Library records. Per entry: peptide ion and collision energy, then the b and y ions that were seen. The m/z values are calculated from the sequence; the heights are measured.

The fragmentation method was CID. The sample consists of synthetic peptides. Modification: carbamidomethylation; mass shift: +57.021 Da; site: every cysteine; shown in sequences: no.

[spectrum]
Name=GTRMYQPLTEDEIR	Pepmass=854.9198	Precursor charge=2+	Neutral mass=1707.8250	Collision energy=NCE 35
(288.203,58%) y2
(315.178,8%) b3
(417.246,58%) y3
(438.227,2%) y7^2
(446.218,7%) b4
(474.242,8%) b8^2
(532.273,38%) y4
(550.783,6%) y9^2
(589.287,6%) b10^2
(609.281,22%) b5
(632.314,5%) y10^2
(661.315,7%) y5
(711.322,11%) b12^2
(737.340,58%) b6
(762.363,18%) y6
(767.864,11%) b13^2
(826.409,26%) y13^2
(834.393,13%) b7
(875.447,3%) y7
(947.477,13%) b8
(972.500,100%) y8
(1048.524,7%) b9
(1100.558,13%) y9
(1177.567,27%) b10
(1263.622,12%) y10
(1292.594,95%) b11
(1394.662,26%) y11
(1421.637,96%) b12
(1534.721,24%) b13
(1550.763,2%) y12

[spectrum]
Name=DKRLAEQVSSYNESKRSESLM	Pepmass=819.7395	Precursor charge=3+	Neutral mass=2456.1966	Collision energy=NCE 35
(244.129,1%) b2
(257.161,1%) b4^2
(263.142,4%) y2
(350.174,2%) y3
(357.201,4%) b6^2
(361.679,1%) y6^2
(400.230,9%) b3
(421.230,6%) b7^2
(469.242,16%) y8^2
(470.764,23%) b8^2
(479.217,2%) y4
(513.314,4%) b4
(514.280,11%) b9^2
(533.763,7%) y9^2
(557.796,11%) b10^2
(566.249,3%) y5
(584.352,12%) b5
(590.785,13%) y10^2
(639.328,12%) b11^2
(672.317,22%) y11^2
(696.349,26%) b12^2
(713.394,28%) b6
(715.833,30%) y12^2
(722.350,89%) y6
(759.349,38%) y13^2
(760.871,100%) b13^2
(804.387,12%) b14^2
(808.883,21%) y14^2
(841.453,21%) b7
(850.445,23%) y7
(868.434,18%) b15^2
(872.912,27%) y15^2
(937.433,72%) y16^2
(937.477,72%) y8
(940.521,39%) b8
(946.485,30%) b16^2
(972.952,15%) y17^2
(990.001,6%) b17^2
(1027.553,14%) b9
(1029.494,37%) y18^2
(1054.522,38%) b18^2
(1066.520,36%) y9
(1098.038,17%) b19^2
(1107.545,8%) y19^2
(1114.585,11%) b10
(1154.580,25%) b20^2
(1171.592,1%) y20^2
(1180.563,43%) y10
(1277.648,12%) b11
(1343.626,11%) y11
(1391.691,4%) b12
(1430.658,12%) y12
(1517.690,16%) y13
(1520.734,8%) b13
(1607.766,1%) b14
(1616.758,1%) y14
(1735.861,1%) b15
(1744.817,1%) y15
(1873.860,1%) y16

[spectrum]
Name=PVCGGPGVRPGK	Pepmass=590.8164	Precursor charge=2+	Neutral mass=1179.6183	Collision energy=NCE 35
(197.128,8%) b2
(204.134,1%) y2
(301.187,15%) y3
(355.719,1%) y7^2
(357.159,22%) b3
(384.230,2%) y8^2
(414.181,4%) b4
(440.727,4%) b9^2
(457.288,20%) y4
(471.202,7%) b5
(489.253,2%) b10^2
(492.756,100%) y10^2
(517.764,7%) b11^2
(542.290,16%) y11^2
(556.357,4%) y5
(568.255,14%) b6
(613.378,2%) y6
(625.276,2%) b7
(710.431,31%) y7
(724.345,11%) b8
(767.452,16%) y8
(824.474,54%) y9
(880.446,28%) b9
(977.499,1%) b10
(984.504,54%) y10
(1034.520,2%) b11
(1083.573,4%) y11

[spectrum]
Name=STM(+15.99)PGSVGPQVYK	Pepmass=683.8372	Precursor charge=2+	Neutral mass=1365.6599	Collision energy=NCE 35
(310.176,6%) y2
(336.122,8%) b3
(346.192,1%) y6^2
(395.727,1%) y7^2
(409.245,2%) y3
(433.175,1%) b4
(439.243,1%) y8^2
(467.753,1%) y9^2
(490.197,1%) b5
(516.280,2%) y10^2
(537.303,1%) y4
(577.229,5%) b6
(589.797,48%) y11^2
(634.356,5%) y5
(640.321,5%) y12^2
(676.297,9%) b7
(691.377,23%) y6
(733.319,2%) b8
(790.446,10%) y7
(830.371,1%) b9
(877.478,4%) y8
(934.499,2%) y9
(958.430,1%) b10
(1031.552,100%) y10
(1057.498,9%) b11
(1178.587,1%) y11
(1220.562,3%) b12

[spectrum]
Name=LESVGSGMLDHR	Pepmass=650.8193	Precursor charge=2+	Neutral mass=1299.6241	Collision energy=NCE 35
(243.134,17%) b2
(312.178,45%) y2
(330.166,14%) b3
(364.679,2%) y6^2
(408.195,8%) y7^2
(427.205,10%) y3
(429.234,4%) b4
(436.706,15%) y8^2
(486.240,29%) y9^2
(486.256,29%) b5
(529.756,100%) y10^2
(540.289,17%) y4
(563.763,20%) b11^2
(573.288,68%) b6
(594.277,22%) y11^2
(671.329,10%) y5
(728.351,42%) y6
(761.350,11%) b8
(815.383,28%) y7
(872.404,84%) y8
(874.434,21%) b9
(971.473,19%) y9
(989.461,14%) b10
(1058.505,38%) y10
(1126.520,8%) b11
(1187.547,1%) y11

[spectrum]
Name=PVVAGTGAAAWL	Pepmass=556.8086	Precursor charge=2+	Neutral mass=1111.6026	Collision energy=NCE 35
(197.128,8%) b2
(296.197,83%) b3
(318.181,37%) y2
(367.234,7%) b4
(389.218,11%) y3
(424.255,8%) b5
(460.255,18%) y4
(525.303,45%) b6
(531.293,7%) y5
(582.325,2%) b7
(588.314,14%) y6
(653.362,16%) b8
(689.362,4%) y7
(724.399,20%) b9
(746.383,7%) y8
(795.436,100%) b10
(817.420,55%) y9
(916.489,1%) y10
(981.515,38%) b11
(1015.557,1%) y11

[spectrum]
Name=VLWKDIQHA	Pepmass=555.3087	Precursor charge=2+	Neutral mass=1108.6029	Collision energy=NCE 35
(213.160,11%) b2
(227.114,25%) y2
(264.171,1%) b4^2
(355.172,8%) y3
(356.193,2%) y6^2
(378.226,1%) b6^2
(399.239,9%) b3
(442.255,5%) b7^2
(449.233,100%) y7^2
(468.257,19%) y4
(505.775,43%) y8^2
(510.785,99%) b8^2
(527.334,12%) b4
(583.283,40%) y5
(642.361,22%) b5
(711.378,36%) y6
(755.445,9%) b6
(883.504,42%) b7
(897.458,53%) y7
(1010.542,1%) y8
(1020.562,2%) b8

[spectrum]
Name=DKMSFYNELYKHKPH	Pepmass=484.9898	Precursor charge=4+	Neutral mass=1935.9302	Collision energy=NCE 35
(156.077,25%) y1
(173.433,1%) y4^3
(188.088,1%) b3^2
(191.116,1%) y3^2
(216.131,1%) y5^3
(244.129,6%) b2
(253.130,7%) y2
(259.645,3%) y4^2
(270.485,3%) y6^3
(305.139,3%) b5^2
(308.180,1%) y7^3
(351.194,4%) y8^3
(375.170,5%) b3
(381.224,6%) y3
(389.209,15%) y9^3
(405.224,23%) y6^2
(443.563,41%) y10^3
(443.692,41%) b7^2
(461.767,75%) y7^2
(462.202,75%) b4
(473.892,24%) b11^3
(508.213,5%) b8^2
(518.283,8%) y4
(519.578,7%) b12^3
(521.597,10%) y12^3
(526.288,38%) y8^2
(562.277,13%) b13^3
(565.277,35%) y13^3
(583.309,100%) y9^2
(594.628,16%) b14^3
(607.975,7%) y14^3
(609.270,55%) b5
(646.287,5%) b10^2
(646.378,5%) y5
(664.841,73%) y10^2
(710.334,3%) b11^2
(738.375,10%) y11^2
(772.333,11%) b6
(781.891,7%) y12^2
(809.442,1%) y6
(842.911,1%) b13^2
(847.411,1%) y13^2
(886.376,2%) b7
(891.438,1%) b14^2
(911.459,1%) y14^2
(922.526,1%) y7
(1015.419,1%) b8
(1165.611,1%) y9
(1419.661,1%) b11